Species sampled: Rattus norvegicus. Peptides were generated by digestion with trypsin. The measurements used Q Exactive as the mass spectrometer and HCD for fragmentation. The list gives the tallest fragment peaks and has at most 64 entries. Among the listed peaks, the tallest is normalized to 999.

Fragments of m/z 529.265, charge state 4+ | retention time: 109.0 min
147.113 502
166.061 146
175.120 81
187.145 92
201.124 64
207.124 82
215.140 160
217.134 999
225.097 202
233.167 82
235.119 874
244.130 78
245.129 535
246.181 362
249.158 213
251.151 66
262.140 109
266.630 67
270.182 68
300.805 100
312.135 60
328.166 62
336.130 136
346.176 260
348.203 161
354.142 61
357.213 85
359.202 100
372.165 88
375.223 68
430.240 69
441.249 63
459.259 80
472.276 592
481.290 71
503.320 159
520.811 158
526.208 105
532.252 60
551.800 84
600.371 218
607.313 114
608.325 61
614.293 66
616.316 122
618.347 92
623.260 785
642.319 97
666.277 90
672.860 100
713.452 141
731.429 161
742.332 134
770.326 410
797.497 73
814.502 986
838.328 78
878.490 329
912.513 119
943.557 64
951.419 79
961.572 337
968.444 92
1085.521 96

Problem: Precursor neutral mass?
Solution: With 1.00728 as the proton mass, (m/z − 1.00728) × 4 = 2113.031 Da.

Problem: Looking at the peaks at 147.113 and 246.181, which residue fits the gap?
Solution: Subtraction gives 99.068, which matches the residue mass of valine (V) (99.068).

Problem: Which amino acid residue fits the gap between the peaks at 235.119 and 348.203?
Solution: The gap comes to 113.084. The residue that fits is leucine or isoleucine (L/I), residue mass 113.084.

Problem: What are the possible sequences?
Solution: PHLC(cam)DFLESHFLDKEVK
Confidence: 0.99

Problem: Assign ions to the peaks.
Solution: 147.113 [y1] | 246.181 [y2] | 375.223 [y3] | 503.320 [y4] | 618.347 [y5] | 731.429 [y6] | 878.490 [y7] | 551.800 [y9^2] | 616.316 [y10^2] | 672.860 [y11^2] | 235.119 [b2] | 348.203 [b3] | 623.260 [b5] | 312.135 [b5^2] | 770.326 [b6] | 357.213 [y3-18] | 607.313 [y10-18^2] | 207.124 [a2] | 742.332 [a6] | 336.130 [int. ESH-18] | 354.142 [int. ESH] | 372.165 [int. SHF] | 526.208 [int. HLC(cam)D]